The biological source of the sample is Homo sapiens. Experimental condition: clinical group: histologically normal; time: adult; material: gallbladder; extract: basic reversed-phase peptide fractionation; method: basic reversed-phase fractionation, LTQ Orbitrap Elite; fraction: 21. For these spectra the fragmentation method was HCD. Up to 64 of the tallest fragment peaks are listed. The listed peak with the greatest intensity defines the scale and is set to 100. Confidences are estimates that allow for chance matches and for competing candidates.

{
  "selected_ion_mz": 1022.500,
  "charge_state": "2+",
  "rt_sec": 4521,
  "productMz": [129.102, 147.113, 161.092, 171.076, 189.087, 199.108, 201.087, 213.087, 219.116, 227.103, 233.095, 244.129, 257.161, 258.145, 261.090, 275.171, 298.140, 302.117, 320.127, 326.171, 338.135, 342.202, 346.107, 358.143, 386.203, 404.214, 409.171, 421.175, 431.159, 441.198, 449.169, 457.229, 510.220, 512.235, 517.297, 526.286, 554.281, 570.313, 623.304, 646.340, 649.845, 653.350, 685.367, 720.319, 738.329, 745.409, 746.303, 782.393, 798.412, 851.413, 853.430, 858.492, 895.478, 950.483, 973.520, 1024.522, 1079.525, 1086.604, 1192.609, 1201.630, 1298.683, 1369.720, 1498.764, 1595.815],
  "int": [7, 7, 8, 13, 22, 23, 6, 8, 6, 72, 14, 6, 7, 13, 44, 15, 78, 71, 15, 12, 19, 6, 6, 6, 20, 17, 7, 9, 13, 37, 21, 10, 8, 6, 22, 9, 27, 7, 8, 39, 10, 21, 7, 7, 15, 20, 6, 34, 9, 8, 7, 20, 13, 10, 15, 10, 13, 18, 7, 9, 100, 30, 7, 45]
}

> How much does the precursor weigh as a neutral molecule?
Applying (m/z − 1.00728) × 2 yields 2042.985 Da.

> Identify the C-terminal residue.
The residue is lysine (K).

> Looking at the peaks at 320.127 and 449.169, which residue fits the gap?
The observed gap, 129.042, agrees with the residue mass of glutamate (E), 129.043.

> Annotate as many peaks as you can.
129.102	y1-18
147.113	y1
161.092	a2
171.076	b2-18
189.087	b2
199.108	int(EP-28)
201.087	int(EA)
213.087	int(PD)
227.103	int(EP)
233.095	int(TM)
257.161	y2-18
258.145	y2-17
261.090	int(ME)
275.171	y2
298.140	int(PEA)
302.117	b3-18
320.127	b3
326.171	int(PDL)
342.202	int(LDL)
358.143	int(MEP)
386.203	y3-18
404.214	y3
421.175	a4
431.159	b4-18
441.198	int(PDLD)
449.169	b4
457.229	int(DLDL)
510.220	int(PEAPD)
517.297	y4
554.281	int(PDLDL)
623.304	int(PEAPDL)
646.340	y5
649.845	y11^2
653.350	int(PDLDLV)
685.367	y12^2
745.409	y6
746.303	b7
798.412	y14^2
858.492	y7
973.520	y8
1086.604	y9
1201.630	y10
1298.683	y11
1369.720	y12
1498.764	y13
1595.815	y14

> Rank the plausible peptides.
STMEPEAPDLDLVEIEQK
Confidence: near certain
Not ruled out: nothing close

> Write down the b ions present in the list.
b2, b3, b4 and b7.